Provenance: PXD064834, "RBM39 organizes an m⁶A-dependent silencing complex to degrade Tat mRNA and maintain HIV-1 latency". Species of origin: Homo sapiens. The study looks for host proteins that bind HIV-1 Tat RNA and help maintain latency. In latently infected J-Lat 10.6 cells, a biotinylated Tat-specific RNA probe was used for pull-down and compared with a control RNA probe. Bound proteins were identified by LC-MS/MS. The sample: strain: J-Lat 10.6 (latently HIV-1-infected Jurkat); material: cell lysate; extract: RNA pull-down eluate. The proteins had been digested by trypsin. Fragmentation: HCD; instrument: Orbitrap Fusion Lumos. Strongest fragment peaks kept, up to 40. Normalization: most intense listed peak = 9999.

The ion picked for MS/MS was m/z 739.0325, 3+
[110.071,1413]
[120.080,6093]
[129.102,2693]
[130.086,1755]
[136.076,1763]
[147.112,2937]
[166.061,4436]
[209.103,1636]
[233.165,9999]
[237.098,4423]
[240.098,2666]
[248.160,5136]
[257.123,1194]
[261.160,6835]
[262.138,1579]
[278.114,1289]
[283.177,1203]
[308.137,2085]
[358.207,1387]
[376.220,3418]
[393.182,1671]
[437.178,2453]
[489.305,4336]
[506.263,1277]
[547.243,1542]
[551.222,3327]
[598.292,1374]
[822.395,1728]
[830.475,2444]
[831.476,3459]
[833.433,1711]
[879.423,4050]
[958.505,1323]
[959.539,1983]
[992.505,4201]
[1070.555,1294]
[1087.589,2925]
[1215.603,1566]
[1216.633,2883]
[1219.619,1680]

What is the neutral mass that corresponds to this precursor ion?
Evaluating 3 × (m/z − 1.00728) gives 2214.076 Da.

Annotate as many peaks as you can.
immonium H at 110.071, y1-18 at 129.102, y1-17 at 130.086, immonium Y at 136.076, y1 at 147.112, b1 at 166.061, a2 at 209.103, b2 at 237.098, y2 at 262.138, internal YN at 278.114, internal PGK at 283.177, b3 at 308.137, y3 at 393.182, b4 at 437.178, y4 at 506.263, b10-17^2+ at 547.243, b5 at 551.222, y7 at 822.395, y8 at 879.423, y9 at 992.505, y10-18 at 1087.589, y11 at 1219.619

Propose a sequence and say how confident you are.
[+27.9949]-HAAENPGKYNILGTNTIMDK
Probability correct: 85%
Close rivals: something unlisted [15%]

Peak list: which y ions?
y1, y2, y3, y4, y7, y8, y9 and y11.

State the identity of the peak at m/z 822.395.
m/z 822.395 is labelled y7, which refers to the last 7 residues (TNTIMDK), charge 1+.

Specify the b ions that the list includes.
b1, b2, b3, b4 and b5.